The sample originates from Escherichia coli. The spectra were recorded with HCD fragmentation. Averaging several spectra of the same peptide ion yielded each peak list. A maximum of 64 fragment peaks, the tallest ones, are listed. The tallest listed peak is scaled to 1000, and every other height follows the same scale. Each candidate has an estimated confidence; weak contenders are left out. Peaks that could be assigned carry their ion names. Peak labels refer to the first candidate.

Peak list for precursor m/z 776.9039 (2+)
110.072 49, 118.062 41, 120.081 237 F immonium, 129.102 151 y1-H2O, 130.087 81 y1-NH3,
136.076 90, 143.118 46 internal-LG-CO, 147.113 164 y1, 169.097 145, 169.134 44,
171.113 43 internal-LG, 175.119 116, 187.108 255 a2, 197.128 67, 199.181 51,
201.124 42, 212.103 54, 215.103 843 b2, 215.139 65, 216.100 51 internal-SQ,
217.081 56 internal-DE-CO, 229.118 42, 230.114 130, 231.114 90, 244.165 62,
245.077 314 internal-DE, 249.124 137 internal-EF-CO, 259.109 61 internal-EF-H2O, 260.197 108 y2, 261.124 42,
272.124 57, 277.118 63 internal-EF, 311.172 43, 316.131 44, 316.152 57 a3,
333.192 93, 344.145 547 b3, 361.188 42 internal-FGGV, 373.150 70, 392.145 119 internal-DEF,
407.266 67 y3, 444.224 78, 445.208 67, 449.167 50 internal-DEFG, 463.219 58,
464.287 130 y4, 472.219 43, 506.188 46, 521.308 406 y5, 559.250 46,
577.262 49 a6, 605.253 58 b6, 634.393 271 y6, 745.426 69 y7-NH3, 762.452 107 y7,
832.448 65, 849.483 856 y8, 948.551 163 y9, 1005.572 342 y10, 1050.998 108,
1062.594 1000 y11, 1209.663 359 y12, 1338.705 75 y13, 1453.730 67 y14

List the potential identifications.
VDEFGGVSQLGGFLK - 99%

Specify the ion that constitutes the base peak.
What appears at m/z 1062.594 is y11, namely the last 11 residues (GGVSQLGGFLK), charge 1+.

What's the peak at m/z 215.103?
The signal at m/z 215.103 is annotated b2: the first 2 residues (VD), charge 1+.